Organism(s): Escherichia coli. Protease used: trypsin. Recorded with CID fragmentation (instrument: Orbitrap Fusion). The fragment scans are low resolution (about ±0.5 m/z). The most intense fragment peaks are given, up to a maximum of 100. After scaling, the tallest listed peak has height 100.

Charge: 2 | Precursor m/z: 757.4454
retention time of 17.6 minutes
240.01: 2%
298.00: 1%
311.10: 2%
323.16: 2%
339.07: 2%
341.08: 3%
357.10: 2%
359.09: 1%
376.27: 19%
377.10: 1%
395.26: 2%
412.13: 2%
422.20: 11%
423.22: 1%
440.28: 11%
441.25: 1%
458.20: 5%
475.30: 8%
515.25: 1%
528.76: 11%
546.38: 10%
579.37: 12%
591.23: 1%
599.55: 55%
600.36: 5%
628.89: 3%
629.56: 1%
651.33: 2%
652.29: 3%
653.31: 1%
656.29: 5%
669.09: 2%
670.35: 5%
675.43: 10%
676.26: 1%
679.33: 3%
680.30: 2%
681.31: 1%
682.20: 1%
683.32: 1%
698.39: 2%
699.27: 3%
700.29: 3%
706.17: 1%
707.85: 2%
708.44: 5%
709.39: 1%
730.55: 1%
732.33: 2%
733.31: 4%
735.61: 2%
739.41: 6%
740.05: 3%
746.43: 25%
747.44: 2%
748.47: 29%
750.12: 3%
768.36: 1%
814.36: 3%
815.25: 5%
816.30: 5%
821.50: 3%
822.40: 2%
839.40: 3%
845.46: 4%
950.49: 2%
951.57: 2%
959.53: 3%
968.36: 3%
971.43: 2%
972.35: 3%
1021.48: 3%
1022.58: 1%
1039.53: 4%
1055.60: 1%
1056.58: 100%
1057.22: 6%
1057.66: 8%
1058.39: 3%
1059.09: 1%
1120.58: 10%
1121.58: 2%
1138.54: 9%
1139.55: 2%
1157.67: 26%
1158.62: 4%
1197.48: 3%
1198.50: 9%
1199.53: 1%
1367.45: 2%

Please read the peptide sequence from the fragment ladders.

Neutral mass 1512.876 Da (precursor m/z 757.4454, 2+).

y ladder (C-terminus first), start = water + proton (19.018):
y1 376.27: +357.25 = K(+229.16)
y2 475.30: +99.03 = V
y3 546.38: +71.08 = A
y4 675.43: +129.05 = E
y5 746.43: +71.00 = A
y6 845.46: +99.03 = V
y7 959.53: +114.07 = N
y8 1056.58: +97.05 = P
y9 1157.67: +101.09 = T
Whole peptide (MH+) minus the last y ion: 356.21 = residues not identified by this step

Beginning at a proton (1.007), read the b ions from the N-terminus:
b? 458.20: +457.19 = residues not identified by this step
b? 768.36: +310.16 = a mass that would fit F + Y, or M(+15.99) + Y
b? 839.40: +71.04 = A
b? 968.36: +128.96 = E
b? 1138.54: +170.18 = a mass that would fit A + V, or G + L/I
Subtracting water and the last b ion from MH+: 357.33 = K(+229.16)

So far the sequence reads [356.21 Da]TPNVAEAVK(+229.16), with masses in place of the unread parts.

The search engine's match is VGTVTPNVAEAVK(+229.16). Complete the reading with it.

Gap 356.21 -> VGTV (356.206)
The whole peptide comes to 1512.871 Da, against 1512.876 measured.

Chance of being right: 99%
Assigned peaks:
- y1+, 376.27
- y2+, 475.30
- y3+, 546.38
- y4+, 675.43
- y5+, 746.43
- y6+, 845.46
- y7+, 959.53
- y8+, 1056.58
- y8++, 528.76
- y9+, 1157.67
- y9++, 579.37
- y10++, 628.89
- y11++, 679.33
- y12++, 707.85
- b5+, 458.20
- b8+, 768.36
- b9+, 839.40
- b10+, 968.36
- b12+, 1138.54
- b5-H2O+, 440.28
- b7-H2O+, 651.33
- b7-NH3+, 652.29
- b9-H2O+, 821.50
- b10-H2O+, 950.49
- b11-H2O+, 1021.48
- b12-H2O+, 1120.58
- precursor-H2O++, 748.47
- y1+ isotope, 377.10
- b5-H2O+ isotope, 441.25
- b7-NH3+ isotope, 653.31
- y4+ isotope, 676.26
- y5+ isotope, 747.44
- b10-H2O+ isotope, 951.57
- y9+ isotope, 1158.62